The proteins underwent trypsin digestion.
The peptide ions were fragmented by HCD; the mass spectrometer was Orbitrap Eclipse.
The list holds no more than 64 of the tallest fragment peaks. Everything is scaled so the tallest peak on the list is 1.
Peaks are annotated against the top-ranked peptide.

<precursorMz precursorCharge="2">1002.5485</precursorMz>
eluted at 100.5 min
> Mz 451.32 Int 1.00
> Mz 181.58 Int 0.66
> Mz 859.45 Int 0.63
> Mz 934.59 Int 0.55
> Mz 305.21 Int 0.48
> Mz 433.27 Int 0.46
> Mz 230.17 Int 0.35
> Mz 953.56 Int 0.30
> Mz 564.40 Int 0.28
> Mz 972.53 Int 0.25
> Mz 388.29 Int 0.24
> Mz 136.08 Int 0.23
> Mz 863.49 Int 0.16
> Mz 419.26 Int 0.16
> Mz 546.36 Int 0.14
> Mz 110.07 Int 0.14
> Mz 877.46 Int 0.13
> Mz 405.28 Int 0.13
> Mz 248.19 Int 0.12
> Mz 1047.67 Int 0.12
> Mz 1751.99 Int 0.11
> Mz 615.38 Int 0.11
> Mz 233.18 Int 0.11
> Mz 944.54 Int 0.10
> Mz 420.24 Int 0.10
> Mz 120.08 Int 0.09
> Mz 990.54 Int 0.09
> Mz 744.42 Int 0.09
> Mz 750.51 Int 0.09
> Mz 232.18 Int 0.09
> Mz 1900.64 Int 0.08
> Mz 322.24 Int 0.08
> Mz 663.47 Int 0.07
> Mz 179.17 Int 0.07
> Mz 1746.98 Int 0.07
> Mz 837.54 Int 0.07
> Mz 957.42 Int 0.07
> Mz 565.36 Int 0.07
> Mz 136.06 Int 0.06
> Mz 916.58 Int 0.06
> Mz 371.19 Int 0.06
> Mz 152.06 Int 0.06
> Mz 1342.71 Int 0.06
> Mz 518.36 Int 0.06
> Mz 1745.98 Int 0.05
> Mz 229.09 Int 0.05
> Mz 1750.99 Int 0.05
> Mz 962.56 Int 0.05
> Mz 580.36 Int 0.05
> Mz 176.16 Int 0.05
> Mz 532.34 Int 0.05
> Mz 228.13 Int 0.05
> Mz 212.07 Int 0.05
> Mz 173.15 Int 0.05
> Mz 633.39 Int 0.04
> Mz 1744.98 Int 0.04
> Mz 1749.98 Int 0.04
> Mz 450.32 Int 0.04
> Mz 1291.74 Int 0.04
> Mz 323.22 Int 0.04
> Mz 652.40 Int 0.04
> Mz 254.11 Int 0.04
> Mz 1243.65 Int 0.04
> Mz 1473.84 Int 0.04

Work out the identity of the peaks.
305.21,intact tag
371.19,int PSSV
405.28,a1
433.27,b1
451.32,y1
518.36,a2
546.36,b2
564.40,y2
615.38,b3-H3PO4
663.47,y3
744.42,b4-H3PO4
750.51,y4
837.54,y5
859.45,b5-H3PO4
916.58,y6-H2O
934.59,y6
953.56,parent-H3PO4 2+
957.42,b5
972.53,b6-H3PO4
1047.67,y7
1243.65,b9-H3PO4
1291.74,y9
1342.71,b10-H3PO4
1473.84,y11-H3PO4

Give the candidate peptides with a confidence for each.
{"[TMTpro]-QIS[Phospho]EDIPSSVIK[TMTpro]": "secure, 99%"}

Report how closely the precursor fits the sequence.
The theoretical m/z is 1002.5491, which gives an error of -0.6 ppm.

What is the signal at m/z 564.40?
mz=564.40; ion=y2; description=the last 2 residues (IK), charge 1+

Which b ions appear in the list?
b1, b2 and b5.